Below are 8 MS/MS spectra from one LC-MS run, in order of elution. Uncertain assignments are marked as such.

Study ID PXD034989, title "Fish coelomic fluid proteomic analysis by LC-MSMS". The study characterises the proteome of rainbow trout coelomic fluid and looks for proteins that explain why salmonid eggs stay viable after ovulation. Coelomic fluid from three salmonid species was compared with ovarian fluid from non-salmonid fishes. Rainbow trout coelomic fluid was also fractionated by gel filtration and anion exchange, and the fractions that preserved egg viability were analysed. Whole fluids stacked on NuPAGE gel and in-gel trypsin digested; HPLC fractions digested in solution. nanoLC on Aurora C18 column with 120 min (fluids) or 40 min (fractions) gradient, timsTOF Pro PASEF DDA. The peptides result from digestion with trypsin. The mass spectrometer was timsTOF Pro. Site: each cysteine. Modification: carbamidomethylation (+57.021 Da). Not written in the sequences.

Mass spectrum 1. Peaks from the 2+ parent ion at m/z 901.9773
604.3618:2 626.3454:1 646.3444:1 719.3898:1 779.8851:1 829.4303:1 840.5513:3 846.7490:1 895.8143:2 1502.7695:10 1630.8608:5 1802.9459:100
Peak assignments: 604.3618 y6+, 719.3898 y7+ +D, 1502.7695 y14+, 1630.8608 y15+ +K, 626.3454 b6+, 1802.9459 precursor+
Ranked matches:
* TAKPDITDNKDGTVTVK: 90%
Calculated monoisotopic mass: 1801.9422 Da; Mass error: -1.2 ppm; Share of listed intensity explained: 93%; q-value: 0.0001; Stretches of unproven order: T1-A2, P4-I6, T7-K10, G12-K17

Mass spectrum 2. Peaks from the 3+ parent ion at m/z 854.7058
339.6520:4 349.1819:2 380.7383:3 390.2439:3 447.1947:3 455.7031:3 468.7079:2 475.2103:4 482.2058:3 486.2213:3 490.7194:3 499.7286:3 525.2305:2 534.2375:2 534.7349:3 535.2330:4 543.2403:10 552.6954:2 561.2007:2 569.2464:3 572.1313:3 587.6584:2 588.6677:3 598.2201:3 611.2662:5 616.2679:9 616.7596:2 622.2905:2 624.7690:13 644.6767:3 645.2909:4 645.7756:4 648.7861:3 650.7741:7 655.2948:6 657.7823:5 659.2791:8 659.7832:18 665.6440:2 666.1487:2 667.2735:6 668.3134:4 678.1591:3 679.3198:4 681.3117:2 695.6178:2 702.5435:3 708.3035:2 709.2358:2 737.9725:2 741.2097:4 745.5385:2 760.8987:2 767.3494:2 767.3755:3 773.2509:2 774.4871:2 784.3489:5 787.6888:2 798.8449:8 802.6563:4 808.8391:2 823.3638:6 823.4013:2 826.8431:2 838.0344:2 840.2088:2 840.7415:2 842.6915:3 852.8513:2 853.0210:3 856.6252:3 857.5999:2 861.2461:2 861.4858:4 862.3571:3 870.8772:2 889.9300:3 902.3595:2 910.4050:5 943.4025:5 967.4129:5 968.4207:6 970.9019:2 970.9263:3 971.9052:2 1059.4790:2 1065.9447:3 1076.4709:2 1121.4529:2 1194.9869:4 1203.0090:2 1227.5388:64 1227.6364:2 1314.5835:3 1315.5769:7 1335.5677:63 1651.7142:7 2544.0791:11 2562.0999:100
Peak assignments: 349.1819 y3+ +SSR, 622.2905 y5+ +WS, 679.3198 y6+ +G, 823.3638 y8+ +GS, 910.4050 y9+ +S, 455.7031 y9++, 967.4129 y10+ +G, 1227.5388 y12+ +PY, 1314.5835 y13+ +S, 657.7823 y13++, 1651.7142 y16+ +SSY, 737.9725 y23+++, 499.7286 b11++, 543.2403 b12++ +S, 624.7690 b13++ +Y, 1335.5677 b14+ +S, 826.8431 b17++ +PYG, 970.9019 b21++, 475.2103 y10-H2O++, 648.7861 y13-H2O++, 535.2330 b6-NH3+, 339.6520 b8-H2O++, 447.1947 b10-H2O++, 490.7194 b11-H2O++, 534.2375 b12-H2O++, 534.7349 b12-NH3++, 616.2679 b13-NH3++, 659.2791 b14-H2O++, 659.7832 b14-NH3++, 708.3035 b15-NH3++, 2562.0999 precursor+, 968.4207 y10+ iso1
Ranked matches:
* GRHGSGSGQSSSYSPYGSGSGWSSSR: 90%
Calculated monoisotopic mass: 2561.0916 Da; Mass error: +1.6 ppm; Share of listed intensity explained: 63%; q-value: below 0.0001; Stretches of unproven order: G1-H3, G4-S10, P15-Y16, G19-S20, W22-S23, S24-R26

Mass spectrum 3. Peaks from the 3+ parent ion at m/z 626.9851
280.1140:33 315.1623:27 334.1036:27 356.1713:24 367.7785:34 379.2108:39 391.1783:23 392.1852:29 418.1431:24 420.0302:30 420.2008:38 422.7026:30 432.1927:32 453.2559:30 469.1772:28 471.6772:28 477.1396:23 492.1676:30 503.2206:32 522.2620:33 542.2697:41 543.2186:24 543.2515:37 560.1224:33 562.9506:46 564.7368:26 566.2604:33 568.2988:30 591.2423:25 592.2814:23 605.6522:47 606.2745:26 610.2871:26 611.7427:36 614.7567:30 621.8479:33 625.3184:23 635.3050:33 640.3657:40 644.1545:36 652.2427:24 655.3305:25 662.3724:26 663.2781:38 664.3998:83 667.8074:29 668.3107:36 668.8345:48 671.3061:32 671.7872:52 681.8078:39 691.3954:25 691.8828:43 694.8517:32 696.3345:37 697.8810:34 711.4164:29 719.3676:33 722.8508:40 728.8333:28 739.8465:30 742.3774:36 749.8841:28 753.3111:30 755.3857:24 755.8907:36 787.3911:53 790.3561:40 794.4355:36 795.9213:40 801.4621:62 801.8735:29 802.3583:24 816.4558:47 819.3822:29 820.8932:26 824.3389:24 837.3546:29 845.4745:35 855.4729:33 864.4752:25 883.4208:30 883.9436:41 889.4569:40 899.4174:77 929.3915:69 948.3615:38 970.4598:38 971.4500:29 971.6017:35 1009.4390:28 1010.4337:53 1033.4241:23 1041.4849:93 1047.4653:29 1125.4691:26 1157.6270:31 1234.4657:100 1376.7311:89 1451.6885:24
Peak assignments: 664.3998 y6+, 801.4621 y7+ +H, 1157.6270 y10+ +DLQ, 1451.6885 y12+ +M[Oxidation]M[Oxidation], 819.3822 y14++ +GE, 883.4208 y15++ +K, 837.3546 b7+, 671.3061 b12-H2O++, 671.7872 b12-NH3++, 801.8735 b14-NH3++, 605.6522 precursor-CH4SO+++
Ranked matches:
* LKGEM[Oxidation]M[Oxidation]DLQHGSLFLK: 60%
* other: 40%

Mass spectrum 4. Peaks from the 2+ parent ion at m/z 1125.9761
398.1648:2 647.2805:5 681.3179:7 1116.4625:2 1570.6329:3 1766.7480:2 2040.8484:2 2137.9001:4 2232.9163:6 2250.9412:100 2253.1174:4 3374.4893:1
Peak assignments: 647.2805 y5+, 1570.6329 y12+, 1766.7480 y14+ +PV, 398.1648 b4+, 681.3179 b7+ +SPV, 2250.9412 precursor+
Ranked matches:
* NPDASPVPWCYTTDPDMER: 60%
* other: 40%

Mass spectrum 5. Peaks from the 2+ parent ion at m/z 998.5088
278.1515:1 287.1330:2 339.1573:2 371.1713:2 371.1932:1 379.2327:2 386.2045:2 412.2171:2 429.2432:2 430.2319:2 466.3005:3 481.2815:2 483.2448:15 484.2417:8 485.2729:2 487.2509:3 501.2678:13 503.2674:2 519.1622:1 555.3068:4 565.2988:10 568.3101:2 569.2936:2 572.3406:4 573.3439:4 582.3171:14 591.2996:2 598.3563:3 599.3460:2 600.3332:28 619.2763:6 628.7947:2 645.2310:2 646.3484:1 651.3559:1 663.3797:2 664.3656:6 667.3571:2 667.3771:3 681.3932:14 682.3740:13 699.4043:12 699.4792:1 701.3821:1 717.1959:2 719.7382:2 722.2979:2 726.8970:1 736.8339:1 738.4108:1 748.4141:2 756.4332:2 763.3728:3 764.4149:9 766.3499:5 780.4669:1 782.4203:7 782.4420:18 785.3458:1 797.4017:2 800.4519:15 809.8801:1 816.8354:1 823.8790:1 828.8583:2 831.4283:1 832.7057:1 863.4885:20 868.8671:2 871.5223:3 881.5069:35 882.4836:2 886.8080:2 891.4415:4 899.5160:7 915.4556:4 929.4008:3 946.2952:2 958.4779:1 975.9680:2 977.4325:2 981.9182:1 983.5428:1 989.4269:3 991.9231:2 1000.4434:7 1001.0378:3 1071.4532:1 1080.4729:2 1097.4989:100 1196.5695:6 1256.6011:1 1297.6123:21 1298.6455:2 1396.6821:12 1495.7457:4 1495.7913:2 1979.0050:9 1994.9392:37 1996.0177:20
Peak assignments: 619.2763 y5+, 766.3499 y6+ +F, 929.4008 y7+ +Y, 1000.4434 y8+ +A, 1097.4989 y9+ +P, 1196.5695 y10+ +V, 1297.6123 y11+ +T, 1396.6821 y12+ +V, 1495.7457 y13+ +V, 891.4415 y16++ +TNA, 430.2319 b4+, 501.2678 b5+ +A, 600.3332 b6+ +V, 699.4043 b7+ +V, 800.4519 b8+ +T, 899.5160 b9+ +V, 1080.4729 y9-NH3+, 412.2171 b4-H2O+, 484.2417 b5-NH3+, 582.3171 b6-H2O+, 681.3932 b7-H2O+, 682.3740 b7-NH3+, 782.4420 b8-H2O+, 881.5069 b9-H2O+, 882.4836 b9-NH3+, 572.3406 a6+, 871.5223 a9+, 1996.0177 precursor+, 287.1330 int TNA, 386.2045 int TNAV
Ranked matches:
* TITNAVVTVPAYFNDSQR: 99%
Calculated monoisotopic mass: 1995.0062 Da; Mass error: -1.6 ppm; Share of listed intensity explained: 63%; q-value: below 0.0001; Stretches of unproven order: T1-I2, T3-N4, N14-R18

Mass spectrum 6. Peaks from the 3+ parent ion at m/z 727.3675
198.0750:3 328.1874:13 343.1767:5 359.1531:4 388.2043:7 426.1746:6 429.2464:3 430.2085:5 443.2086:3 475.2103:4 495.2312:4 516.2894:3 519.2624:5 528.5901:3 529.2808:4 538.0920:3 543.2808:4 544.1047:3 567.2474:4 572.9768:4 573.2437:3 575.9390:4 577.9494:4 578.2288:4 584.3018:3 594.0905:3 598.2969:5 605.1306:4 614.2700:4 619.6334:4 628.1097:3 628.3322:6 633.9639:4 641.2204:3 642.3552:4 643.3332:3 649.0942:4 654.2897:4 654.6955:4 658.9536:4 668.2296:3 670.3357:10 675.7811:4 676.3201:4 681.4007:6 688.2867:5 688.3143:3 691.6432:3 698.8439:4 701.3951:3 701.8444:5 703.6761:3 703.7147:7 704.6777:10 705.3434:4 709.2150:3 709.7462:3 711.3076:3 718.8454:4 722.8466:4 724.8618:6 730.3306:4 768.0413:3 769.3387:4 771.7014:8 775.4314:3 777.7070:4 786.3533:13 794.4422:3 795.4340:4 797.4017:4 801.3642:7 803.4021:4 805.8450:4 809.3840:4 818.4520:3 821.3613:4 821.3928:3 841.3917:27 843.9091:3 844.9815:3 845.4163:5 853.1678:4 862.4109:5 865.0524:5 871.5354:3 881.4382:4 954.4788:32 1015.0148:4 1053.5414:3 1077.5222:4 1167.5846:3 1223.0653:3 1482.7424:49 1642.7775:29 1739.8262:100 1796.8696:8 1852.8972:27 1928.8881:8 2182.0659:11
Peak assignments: 670.3357 y7+, 841.3917 y9+ +NG, 954.4788 y10+ +I, 1053.5414 y11+ +V, 1167.5846 y12+ +N, 584.3018 y12++, 1482.7424 y15+ +PAF, 1642.7775 y16+ +C, 1739.8262 y17+ +P, 1852.8972 y18+ +L, 328.1874 b3+ +DVI, 430.2085 int PAFN, 529.2808 int PAFNV
Ranked matches:
* DVILPCPAFNVINGGSHAGNK: 90%
Calculated monoisotopic mass: 2179.0844 Da; Mass error: -1.7 ppm; Share of listed intensity explained: 44%; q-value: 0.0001; Stretches of unproven order: D1-I3, P7-F9, N13-G14, G15-K21

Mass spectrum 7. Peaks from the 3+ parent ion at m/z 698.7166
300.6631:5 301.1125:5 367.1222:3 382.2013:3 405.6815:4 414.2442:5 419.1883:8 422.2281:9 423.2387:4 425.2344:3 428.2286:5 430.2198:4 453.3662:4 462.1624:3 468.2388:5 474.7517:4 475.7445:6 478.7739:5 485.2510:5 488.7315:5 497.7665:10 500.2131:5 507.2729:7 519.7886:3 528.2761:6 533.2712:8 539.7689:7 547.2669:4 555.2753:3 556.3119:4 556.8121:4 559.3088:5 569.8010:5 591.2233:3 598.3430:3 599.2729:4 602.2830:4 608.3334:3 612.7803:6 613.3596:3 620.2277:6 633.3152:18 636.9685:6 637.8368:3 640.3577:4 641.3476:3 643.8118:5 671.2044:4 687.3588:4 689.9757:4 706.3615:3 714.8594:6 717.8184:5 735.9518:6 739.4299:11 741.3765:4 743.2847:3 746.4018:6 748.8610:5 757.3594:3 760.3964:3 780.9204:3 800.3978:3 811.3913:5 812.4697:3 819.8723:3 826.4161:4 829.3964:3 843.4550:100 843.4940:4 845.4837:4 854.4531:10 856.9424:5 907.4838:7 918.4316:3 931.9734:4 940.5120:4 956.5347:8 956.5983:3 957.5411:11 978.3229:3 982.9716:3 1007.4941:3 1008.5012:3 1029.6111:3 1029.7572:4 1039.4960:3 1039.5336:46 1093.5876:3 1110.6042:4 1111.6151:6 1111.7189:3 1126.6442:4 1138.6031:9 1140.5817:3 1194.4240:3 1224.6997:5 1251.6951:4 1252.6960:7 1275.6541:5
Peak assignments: 419.1883 y3+ +DER, 633.3152 y5+ +TI, 746.4018 y6+ +I, 843.4550 y7+ +P, 422.2281 y7++, 956.5347 y8+ +I, 478.7739 y8++, 1126.6442 y10+ +AV, 430.2198 b3+ +LCR, 640.3577 b5+ +PL, 739.4299 b6+ +V, 854.4531 b7+ +D, 1039.5336 b9+ +NA, 1138.6031 b10+ +V, 569.8010 b10++, 1251.6951 b11+ +I, 519.7886 y9-NH3++, 475.7445 b8-H2O++, 1110.6042 a10+, 301.1125 int DNA
Ranked matches:
* LCRPLVDNAVIPITIDER: 99%
Calculated monoisotopic mass: 2093.1303 Da; Mass error: -1.1 ppm; Share of listed intensity explained: 44%; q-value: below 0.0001; Stretches of unproven order: L1-R3, P4-L5, T14-I15, D16-R18

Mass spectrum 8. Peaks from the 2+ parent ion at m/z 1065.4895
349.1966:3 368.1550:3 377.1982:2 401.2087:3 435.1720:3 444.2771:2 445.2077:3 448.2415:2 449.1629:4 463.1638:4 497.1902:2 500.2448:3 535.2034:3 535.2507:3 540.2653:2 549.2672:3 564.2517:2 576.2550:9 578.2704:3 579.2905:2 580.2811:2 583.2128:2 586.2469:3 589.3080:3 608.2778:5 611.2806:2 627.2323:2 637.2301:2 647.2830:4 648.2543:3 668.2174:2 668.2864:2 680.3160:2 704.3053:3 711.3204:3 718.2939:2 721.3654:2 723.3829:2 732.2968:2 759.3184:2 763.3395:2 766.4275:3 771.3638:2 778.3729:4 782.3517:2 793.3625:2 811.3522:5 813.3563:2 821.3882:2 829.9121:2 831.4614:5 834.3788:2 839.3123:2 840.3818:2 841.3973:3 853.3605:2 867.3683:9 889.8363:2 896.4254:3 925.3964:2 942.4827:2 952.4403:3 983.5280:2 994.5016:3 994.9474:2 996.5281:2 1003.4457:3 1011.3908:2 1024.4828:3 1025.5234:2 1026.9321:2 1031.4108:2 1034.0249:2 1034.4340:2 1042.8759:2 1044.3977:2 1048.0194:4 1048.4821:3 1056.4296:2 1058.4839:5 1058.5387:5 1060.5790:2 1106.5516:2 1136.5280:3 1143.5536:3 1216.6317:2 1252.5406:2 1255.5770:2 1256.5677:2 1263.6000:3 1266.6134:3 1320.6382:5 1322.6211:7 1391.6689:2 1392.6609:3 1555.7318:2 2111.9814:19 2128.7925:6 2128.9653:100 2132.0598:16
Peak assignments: 377.1982 y3+ +TEK, 448.2415 y4+ +A, 579.2905 y5+ +M, 1263.6000 y12+, 1320.6382 y13+ +G, 1391.6689 y14+ +A, 463.1638 b4+, 576.2550 b5+ +I, 867.3683 b8+ +YAG, 1003.4457 b10-H2O+, 435.1720 a4+
Ranked matches:
* MMAEIYAGGPISCGIMATEK: 90%
Calculated monoisotopic mass: 2128.9665 Da; Mass error: -1.0 ppm; Share of listed intensity explained: 11%; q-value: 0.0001; Stretches of unproven order: M1-E4, G9-I15, T18-K20